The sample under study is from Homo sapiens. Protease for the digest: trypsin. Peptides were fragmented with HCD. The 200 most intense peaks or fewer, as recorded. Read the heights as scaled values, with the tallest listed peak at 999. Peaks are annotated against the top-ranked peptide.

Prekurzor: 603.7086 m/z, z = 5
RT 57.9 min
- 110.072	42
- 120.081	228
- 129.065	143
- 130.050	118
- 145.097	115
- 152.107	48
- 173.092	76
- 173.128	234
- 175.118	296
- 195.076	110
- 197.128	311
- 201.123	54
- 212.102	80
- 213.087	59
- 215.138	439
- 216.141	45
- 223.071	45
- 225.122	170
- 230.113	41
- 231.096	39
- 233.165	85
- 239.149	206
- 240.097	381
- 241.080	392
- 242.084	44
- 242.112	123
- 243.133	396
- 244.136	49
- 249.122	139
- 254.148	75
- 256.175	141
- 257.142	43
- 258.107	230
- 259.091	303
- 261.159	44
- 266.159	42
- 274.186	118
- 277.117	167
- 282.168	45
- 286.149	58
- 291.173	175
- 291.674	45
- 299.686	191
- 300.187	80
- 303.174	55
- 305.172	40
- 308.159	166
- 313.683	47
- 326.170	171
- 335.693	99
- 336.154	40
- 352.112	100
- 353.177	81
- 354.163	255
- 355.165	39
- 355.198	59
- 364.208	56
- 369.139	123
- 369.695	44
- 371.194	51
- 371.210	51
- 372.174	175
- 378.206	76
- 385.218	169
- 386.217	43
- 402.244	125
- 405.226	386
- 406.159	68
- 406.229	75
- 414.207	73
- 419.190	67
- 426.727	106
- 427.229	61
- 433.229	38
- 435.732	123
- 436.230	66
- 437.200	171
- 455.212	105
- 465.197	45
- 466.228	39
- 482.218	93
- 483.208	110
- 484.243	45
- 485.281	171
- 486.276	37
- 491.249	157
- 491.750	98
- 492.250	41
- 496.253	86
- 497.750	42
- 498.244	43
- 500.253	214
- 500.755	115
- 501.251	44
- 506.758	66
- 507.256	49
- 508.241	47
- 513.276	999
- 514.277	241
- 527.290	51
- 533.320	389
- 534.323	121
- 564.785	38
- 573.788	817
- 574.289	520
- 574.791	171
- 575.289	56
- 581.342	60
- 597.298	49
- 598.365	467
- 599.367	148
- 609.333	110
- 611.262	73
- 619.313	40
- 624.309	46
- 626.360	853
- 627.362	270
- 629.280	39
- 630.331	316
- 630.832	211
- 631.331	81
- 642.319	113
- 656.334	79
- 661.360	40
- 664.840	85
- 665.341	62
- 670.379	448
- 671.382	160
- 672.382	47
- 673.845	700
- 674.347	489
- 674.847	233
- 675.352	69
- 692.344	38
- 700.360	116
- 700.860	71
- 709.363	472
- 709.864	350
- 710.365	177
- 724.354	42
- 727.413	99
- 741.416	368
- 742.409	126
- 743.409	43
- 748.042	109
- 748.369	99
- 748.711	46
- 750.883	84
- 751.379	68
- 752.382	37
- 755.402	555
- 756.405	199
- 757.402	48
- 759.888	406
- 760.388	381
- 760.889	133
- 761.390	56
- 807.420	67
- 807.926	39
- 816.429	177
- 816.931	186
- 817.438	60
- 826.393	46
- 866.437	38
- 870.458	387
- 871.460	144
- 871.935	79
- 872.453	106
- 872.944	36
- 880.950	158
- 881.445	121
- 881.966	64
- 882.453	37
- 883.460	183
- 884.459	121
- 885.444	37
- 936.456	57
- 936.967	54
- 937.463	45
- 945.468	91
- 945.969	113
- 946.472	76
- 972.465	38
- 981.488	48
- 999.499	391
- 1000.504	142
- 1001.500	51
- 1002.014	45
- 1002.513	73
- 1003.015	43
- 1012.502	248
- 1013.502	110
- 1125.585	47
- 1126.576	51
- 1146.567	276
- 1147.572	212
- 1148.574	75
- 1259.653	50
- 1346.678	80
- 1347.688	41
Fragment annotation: 110.072 [Imm-H], 120.081 [b2-NH3 2+], 145.097 [internal TA-CO], 173.092 [internal TA], 173.128 [internal SL-CO], 175.118 [y1], 197.128 [internal LT-H2O], 201.123 [internal SL], 215.138 [internal LT], 216.141 [internal LT isotope], 225.122 [internal LE-H2O], 230.113 [internal EQ-CO], 231.096 [internal EE-CO], 233.165 [internal LF-CO], 239.149 [b2-NH3], 240.097 [internal EQ-H2O], 241.080 [internal EE-H2O], 242.084 [internal EE-H2O isotope], 243.133 [internal LE], 244.136 [internal LE isotope], 249.122 [internal FE-CO], 256.175 [b2], 257.142 [b4 2+], 258.107 [internal EQ], 259.091 [internal EE], 261.159 [internal LF], 266.159 [internal HK], 274.186 [y2], 277.117 [internal FE], 286.149 [internal RE], 305.172 [b5-NH3 2+], 313.683 [b5 2+], 335.693 [y5 2+], 353.177 [internal EQL-H2O], 354.163 [internal ELE-H2O], 355.165 [internal ELE-H2O isotope], 369.695 [b6-NH3 2+], 371.194 [internal EQL], 371.210 [y6 2+], 372.174 [internal ELE], 378.206 [b6 2+], 385.218 [b3], 386.217 [b3 isotope], 405.226 [y3], 406.159 [internal FEE], 406.229 [y3 isotope], 414.207 [internal REQ], 426.727 [y7-H2O 2+], 427.229 [y7-H2O 2+ isotope], 433.229 [b7-H2O 2+], 435.732 [y7 2+], 436.230 [y7 2+ isotope], 485.281 [a4], 491.249 [y8-H2O 2+], 491.750 [y8-H2O 2+ isotope], 492.250 [y8-H2O 2+ 2nd isotope], 496.253 [b4-NH3], 497.750 [b8-H2O 2+], 498.244 [b8-NH3 2+], 500.253 [y8 2+], 500.755 [y8 2+ isotope], 506.758 [b8 2+], 507.256 [b8 2+ isotope], 513.276 [b4], 514.277 [b4 isotope], 527.290 [internal REQL], 533.320 [y4], 534.323 [y4 isotope], 564.785 [y9-H2O 2+], 573.788 [y9 2+], 574.289 [y9 2+ isotope], 574.791 [y9 2+ 2nd isotope], 575.289 [y9 2+ 3rd isotope], 598.365 [a5], 599.367 [a5 isotope], 609.333 [b5-NH3], 626.360 [b5], 627.362 [b5 isotope], 630.331 [y10 2+], 630.832 [y10 2+ isotope], 631.331 [y10 2+ 2nd isotope], 664.840 [y11-H2O 2+], 665.341 [y11-H2O 2+ isotope], 670.379 [y5], 671.382 [y5 isotope], 672.382 [y5 2nd isotope], 673.845 [y11 2+], 674.347 [y11 2+ isotope], 674.847 [y11 2+ 2nd isotope], 675.352 [y11 2+ 3rd isotope], 692.344 [b11 2+], 700.360 [y12-H2O 2+], 700.860 [y12-H2O 2+ isotope], 709.363 [y12 2+], 709.864 [y12 2+ isotope], 710.365 [y12 2+ 2nd isotope], 741.416 [y6], 750.883 [y13-H2O 2+], 751.379 [y13-H2O 2+ isotope], 755.402 [b6], 756.405 [b6 isotope], 757.402 [b6 2nd isotope], 759.888 [y13 2+], 760.388 [y13 2+ isotope], 760.889 [y13 2+ 2nd isotope], 761.390 [y13 2+ 3rd isotope], 807.420 [y14-H2O 2+], 807.926 [y14-H2O 2+ isotope], 816.429 [y14 2+], 816.931 [y14 2+ isotope], 817.438 [y14 2+ 2nd isotope], 866.437 [b7-NH3], 870.458 [y7], 871.460 [y7 isotope], 880.950 [y15 2+], 881.445 [y15 2+ isotope], 883.460 [b7], 884.459 [b7 isotope], 945.468 [y16 2+], 945.969 [y16 2+ isotope], 946.472 [y16 2+ 2nd isotope], 981.488 [y8-H2O], 999.499 [y8], 1000.504 [y8 isotope], 1001.500 [y8 2nd isotope], 1002.014 [y17 2+], 1002.513 [y17 2+ isotope], 1003.015 [y17 2+ 2nd isotope], 1012.502 [b8], 1013.502 [b8 isotope], 1125.585 [b9], 1146.567 [y9], 1147.572 [y9 isotope], 1148.574 [y9 2nd isotope], 1259.653 [y10], 1346.678 [y11], 1347.688 [y11 isotope]
Possible sequences:
* VREQLEQELEELTASLFEEAHKMVR: confident
PTMs: none
Chemical formula: C130H212N36O44S
Error: -3.7 ppm
Share of listed intensity explained: 83%
Bonds covered: 23 of 24
From protein: Guanine nucleotide exchange factor for Rab-3A (RAB3IL1, Q8TBN0)
Location: 103-127
Organism: Homo sapiens
Measured neutral mass: 3013.507 Da
Order taken from the database: V1-R2